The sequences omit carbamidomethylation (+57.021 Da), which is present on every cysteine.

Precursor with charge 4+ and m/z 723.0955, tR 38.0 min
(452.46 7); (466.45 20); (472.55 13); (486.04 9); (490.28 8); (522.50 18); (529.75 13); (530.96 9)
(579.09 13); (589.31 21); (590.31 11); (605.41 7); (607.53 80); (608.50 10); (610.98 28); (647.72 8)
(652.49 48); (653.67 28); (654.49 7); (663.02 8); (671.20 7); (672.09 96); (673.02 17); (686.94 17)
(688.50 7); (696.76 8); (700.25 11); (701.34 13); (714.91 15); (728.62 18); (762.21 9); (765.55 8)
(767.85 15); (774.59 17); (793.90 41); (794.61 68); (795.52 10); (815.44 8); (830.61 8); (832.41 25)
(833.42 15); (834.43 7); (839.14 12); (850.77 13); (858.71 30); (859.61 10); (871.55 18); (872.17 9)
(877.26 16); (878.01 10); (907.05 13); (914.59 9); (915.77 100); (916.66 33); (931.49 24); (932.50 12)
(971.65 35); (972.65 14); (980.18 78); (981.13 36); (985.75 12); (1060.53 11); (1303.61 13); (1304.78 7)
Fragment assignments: 486.04 y13(3+) | 490.28 b4 | 522.50 y9(2+) | 529.75 y14(3+) | 589.31 b5 | 607.53 y11(2+) | 610.98 y16(3+) | 652.49 b11(2+) | 672.09 y12(2+) | 686.94 y18(3+) | 700.25 b6-18 | 701.34 b6-17 | 728.62 y13(2+) | 765.55 b13-18(2+) | 767.85 y20(3+) | 774.59 b13(2+) | 793.90 y14(2+) | 815.44 b7-17 | 832.41 b7 | 833.42 b7 M+1 | 839.14 b14(2+) or y22(3+) | 858.71 y15(2+) or b15-18(2+) | 877.26 y23(3+) | 915.77 y16(2+) | 931.49 b8 | 932.50 b8 M+1 | 980.18 y17(2+) | 1060.53 b9 | 1303.61 b11 | 1304.78 b11 M+1
Peptide: FINDVENVENEMLEGIVDAHPDYVK - firm
PTMs: none
Intensity explained: 61%
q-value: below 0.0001
Neutral mass: 2888.353 Da

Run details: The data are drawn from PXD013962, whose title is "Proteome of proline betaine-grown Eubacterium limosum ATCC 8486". The material is from Eubacterium limosum. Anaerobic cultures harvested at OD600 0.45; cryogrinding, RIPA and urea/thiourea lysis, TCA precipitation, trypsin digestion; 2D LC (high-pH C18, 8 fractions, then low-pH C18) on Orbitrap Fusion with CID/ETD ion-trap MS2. Recorded for this sample: strain: ATCC 8486; material: cells; medium: defined medium with 50 mM proline betaine; treatment: growth substrate proline betaine. Proteins were cut into peptides with trypsin. Note that the instrument was Orbitrap Fusion. Expect fragment mass errors of up to 0.5 m/z.